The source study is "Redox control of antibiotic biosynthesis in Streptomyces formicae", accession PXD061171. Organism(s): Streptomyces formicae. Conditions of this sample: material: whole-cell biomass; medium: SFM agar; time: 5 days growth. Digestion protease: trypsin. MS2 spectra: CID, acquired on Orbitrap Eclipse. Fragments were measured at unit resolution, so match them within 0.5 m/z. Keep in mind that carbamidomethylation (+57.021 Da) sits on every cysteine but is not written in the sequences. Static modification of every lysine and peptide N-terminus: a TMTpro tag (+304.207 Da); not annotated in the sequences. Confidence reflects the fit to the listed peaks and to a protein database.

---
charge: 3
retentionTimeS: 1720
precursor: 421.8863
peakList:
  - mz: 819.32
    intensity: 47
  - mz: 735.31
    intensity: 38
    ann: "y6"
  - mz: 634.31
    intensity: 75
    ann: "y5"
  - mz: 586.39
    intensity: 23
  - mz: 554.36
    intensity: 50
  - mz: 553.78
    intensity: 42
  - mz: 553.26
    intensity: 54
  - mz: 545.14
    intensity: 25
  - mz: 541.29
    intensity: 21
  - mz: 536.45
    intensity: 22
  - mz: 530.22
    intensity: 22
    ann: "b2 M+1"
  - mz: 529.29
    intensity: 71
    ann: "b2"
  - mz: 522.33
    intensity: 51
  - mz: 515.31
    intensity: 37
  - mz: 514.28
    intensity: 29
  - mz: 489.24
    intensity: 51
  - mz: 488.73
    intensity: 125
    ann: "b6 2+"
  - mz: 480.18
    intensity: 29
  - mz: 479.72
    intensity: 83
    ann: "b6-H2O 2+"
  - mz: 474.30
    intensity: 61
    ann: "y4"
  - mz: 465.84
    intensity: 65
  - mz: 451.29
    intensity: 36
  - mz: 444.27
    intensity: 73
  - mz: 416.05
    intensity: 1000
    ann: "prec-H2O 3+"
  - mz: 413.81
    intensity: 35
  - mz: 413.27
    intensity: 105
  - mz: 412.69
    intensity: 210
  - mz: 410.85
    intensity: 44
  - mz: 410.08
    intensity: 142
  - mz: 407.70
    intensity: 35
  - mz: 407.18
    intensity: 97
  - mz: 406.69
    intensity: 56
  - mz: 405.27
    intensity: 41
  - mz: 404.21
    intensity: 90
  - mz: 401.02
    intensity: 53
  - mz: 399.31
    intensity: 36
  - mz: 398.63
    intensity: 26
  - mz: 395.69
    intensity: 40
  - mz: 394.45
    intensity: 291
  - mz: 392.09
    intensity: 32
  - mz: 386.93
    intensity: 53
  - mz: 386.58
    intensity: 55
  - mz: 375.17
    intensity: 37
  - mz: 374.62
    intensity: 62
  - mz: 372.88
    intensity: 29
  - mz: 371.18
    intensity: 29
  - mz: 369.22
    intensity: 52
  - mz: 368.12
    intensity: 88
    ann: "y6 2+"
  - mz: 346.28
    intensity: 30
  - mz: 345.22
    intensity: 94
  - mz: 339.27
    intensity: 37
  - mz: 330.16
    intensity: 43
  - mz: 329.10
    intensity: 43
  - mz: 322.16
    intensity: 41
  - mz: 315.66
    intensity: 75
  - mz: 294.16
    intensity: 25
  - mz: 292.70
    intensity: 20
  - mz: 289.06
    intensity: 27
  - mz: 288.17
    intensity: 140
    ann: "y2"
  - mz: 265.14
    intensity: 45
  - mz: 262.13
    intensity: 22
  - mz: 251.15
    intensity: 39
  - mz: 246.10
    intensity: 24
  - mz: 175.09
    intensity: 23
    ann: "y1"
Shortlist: {"SHTCGELR": "firm, 98%"}
Mods: only the fixed ones | Error: +0.7 ppm | Intensity explained: 38% | Bonds covered: 5 of 7 | Protein's organism: Streptomyces formicae